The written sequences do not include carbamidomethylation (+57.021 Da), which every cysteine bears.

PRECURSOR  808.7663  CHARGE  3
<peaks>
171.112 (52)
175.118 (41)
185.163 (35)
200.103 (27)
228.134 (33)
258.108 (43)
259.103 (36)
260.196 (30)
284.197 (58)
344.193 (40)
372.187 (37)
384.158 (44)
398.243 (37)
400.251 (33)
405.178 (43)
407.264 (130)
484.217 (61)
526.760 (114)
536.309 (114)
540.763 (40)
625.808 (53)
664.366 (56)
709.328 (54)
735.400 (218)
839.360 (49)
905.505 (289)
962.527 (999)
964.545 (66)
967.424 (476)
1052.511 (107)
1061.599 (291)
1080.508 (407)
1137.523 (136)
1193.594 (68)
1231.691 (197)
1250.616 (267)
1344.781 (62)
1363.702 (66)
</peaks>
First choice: LQHGSGESGGGILGLVGGLAQEFLK, probability 0.99
Error: -1.6 ppm
Bonds covered: 13 of 24
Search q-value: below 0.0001
Order taken from the database: L1-E7, S8-G11, G18-L19, L24-K25
Peaks accounted for: y2 260.196, y3 407.264, y4 536.309, y5 664.366, y6 735.400, y8 905.505, y9 962.527, y10 1061.599, y12 1231.691, y13 1344.781, b7 709.328, b11 967.424, b11^2 484.217, b12 1080.508, b12^2 540.763, b13 1193.594, b14 1250.616, b14^2 625.808, b15 1363.702, a12 1052.511, int(GI) 171.112, int(AQ) 200.103, int(GGI) 228.134, int(QE) 258.108, int(SGGG) 259.103, int(GIL) 284.197, int(QEF) 405.178

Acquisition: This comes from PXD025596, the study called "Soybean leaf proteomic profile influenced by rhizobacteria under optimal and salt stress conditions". The sample is from Glycine max. Protease: trypsin. Acquired on Q Exactive HF.